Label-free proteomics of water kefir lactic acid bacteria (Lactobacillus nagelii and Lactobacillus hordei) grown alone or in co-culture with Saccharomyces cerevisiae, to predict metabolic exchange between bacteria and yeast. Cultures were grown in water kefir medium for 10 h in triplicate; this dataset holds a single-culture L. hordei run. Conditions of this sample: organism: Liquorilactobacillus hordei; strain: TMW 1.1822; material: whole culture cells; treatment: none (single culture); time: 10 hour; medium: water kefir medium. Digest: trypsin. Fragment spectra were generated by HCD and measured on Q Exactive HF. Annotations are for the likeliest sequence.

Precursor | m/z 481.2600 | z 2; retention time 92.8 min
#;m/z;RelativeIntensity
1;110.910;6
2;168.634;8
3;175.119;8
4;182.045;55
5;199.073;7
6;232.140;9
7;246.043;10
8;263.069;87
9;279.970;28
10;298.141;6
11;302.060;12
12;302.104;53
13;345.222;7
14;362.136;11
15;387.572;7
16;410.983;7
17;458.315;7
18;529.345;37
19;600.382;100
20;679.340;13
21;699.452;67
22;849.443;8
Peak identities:
175.119,y1
232.140,y2
345.222,y3
529.345,y5
600.382,y6
699.452,y7
263.069,b2
362.136,b3
199.073,b2-CH4SO
298.141,b3-CH4SO
Best candidate: DM(ox)VAAILGR, probability 99%
Modified residues: oxidation on M2; Theoretical neutral mass: 960.5063 Da; Error: -0.8 ppm; Matched intensity: 61%; Backbone bonds with an ion: 6 of 8; Protein match: UDP-N-acetylmuramoyl-tripeptide--D-alanyl-D-alanine ligase (murF, A0A3S6QSD3); Protein positions: 119-127; Organism: Liquorilactobacillus hordei; Observed mass: 960.505 Da; Residues the ladder does not order: D1-M2, A5-I6